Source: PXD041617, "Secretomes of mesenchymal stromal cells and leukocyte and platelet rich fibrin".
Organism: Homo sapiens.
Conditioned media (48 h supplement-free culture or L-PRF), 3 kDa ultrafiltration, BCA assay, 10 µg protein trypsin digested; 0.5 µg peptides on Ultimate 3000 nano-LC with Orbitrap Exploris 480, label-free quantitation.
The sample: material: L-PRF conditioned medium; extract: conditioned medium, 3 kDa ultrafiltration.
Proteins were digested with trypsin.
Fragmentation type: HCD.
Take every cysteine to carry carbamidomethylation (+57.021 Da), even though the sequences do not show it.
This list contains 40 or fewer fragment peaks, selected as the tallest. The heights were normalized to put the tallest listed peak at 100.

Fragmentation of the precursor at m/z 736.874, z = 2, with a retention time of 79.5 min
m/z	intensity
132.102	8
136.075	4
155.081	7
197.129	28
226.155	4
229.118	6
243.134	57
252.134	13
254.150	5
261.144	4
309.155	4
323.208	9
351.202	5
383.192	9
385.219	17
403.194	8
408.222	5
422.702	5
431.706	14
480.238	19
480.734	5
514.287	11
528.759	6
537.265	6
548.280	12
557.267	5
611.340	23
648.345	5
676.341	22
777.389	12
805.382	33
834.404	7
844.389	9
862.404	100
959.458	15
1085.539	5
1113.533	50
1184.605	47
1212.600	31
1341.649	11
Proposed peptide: RLDYQEGPPGVEI
Probability correct: 99%
Elemental formula: C65H101N17O22 | Share of listed intensity explained: 88% | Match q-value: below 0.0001 | Source protein: Inter-alpha-trypsin inhibitor heavy chain H4 (ITIH4, Q14624) | Taxon: Homo sapiens | Measured neutral mass: 1471.733 Da | Peptide ends: one end was not made by the enzyme | Order taken from the database: R1-D3
Peak annotations:
132.102	8	y1
136.075	4	imm Y
155.081	7	int GP
197.129	28	?
226.155	4	?
229.118	6	int LD
243.134	57	y2-H2O
252.134	13	int GPP
254.150	5	int PGV
261.144	4	y2
309.155	4	int GPPG
323.208	9	?
351.202	5	int PPGV
383.192	9	int PGVE
385.219	17	b3
403.194	8	b6++
408.222	5	?
422.702	5	b7-H2O++
431.706	14	b7++
480.238	19	?
480.734	5	?
514.287	11	y5
528.759	6	b9++
537.265	6	?
548.280	12	b4
557.267	5	b10++
611.340	23	y6
648.345	5	a5
676.341	22	b5
777.389	12	a6
805.382	33	b6
834.404	7	a7
844.389	9	b7-H2O
862.404	100	b7
959.458	15	b8
1085.539	5	a10
1113.533	50	b10
1184.605	47	a11
1212.600	31	b11
1341.649	11	b12